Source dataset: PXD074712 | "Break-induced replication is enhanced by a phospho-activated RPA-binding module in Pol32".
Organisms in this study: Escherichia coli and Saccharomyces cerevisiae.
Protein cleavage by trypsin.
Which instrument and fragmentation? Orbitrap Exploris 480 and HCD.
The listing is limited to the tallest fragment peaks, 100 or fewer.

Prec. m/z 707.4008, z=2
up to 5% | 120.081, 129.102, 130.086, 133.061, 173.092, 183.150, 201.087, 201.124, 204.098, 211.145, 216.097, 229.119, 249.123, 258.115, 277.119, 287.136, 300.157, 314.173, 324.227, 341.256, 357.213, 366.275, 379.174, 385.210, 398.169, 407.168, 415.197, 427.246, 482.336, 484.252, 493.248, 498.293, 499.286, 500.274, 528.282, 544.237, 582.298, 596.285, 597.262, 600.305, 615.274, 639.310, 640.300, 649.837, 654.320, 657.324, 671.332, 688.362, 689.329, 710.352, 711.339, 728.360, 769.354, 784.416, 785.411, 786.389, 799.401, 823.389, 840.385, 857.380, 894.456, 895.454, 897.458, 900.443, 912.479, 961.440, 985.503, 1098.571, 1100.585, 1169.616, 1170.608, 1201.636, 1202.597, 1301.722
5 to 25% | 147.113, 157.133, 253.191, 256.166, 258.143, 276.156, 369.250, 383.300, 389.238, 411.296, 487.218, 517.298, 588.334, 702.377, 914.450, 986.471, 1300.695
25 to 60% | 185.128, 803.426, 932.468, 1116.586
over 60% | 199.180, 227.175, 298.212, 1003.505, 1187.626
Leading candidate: ILALAETNAQLEK
Estimated confidence: firm, 99%
Molecular formula: C62H108N16O21; Calculated mass: 1412.7875 Da; Precursor error: -0.3 ppm; Matched intensity: 84%; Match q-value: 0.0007; From protein: Phosphoadenosine 5'-phosphosulfate reductase (cysH, Q8X7U3); Organism: Escherichia coli; Residues whose order the peaks leave open: none
Assignments: 227.175 is b2, 199.180 is a2, 298.212 is b3, 1003.505 is y9, 1187.626 is y11, 932.468 is y8, 803.426 is y7, 1116.586 is y10, 185.128 is internal LA, 157.133 is internal LA-CO, 702.377 is y6, 369.250 is internal LALA, 517.298 is y4, 588.334 is y5, 389.238 is y3, 256.166 is internal ALA, 147.113 is y1, 276.156 is y2, 383.300 is a4, 914.450 is y8-H2O, 258.143 is y2-H2O, 986.471 is y9-NH3, 411.296 is b4, 129.102 is y1-H2O, 985.503 is y9-H2O, 1170.608 is y11-NH3, 385.210 is internal ALAE, 500.274 is y4-NH3, 201.087 is internal AE, 499.286 is y4-H2O, 493.248 is y9-H2O^2, 130.086 is y1-NH3, 785.411 is y7-H2O, 482.336 is b5, 314.173 is internal LAE, 287.136 is internal TNA, 1169.616 is y11-H2O, 216.097 is internal TN, 1098.571 is y10-H2O, 173.092 is internal AE-CO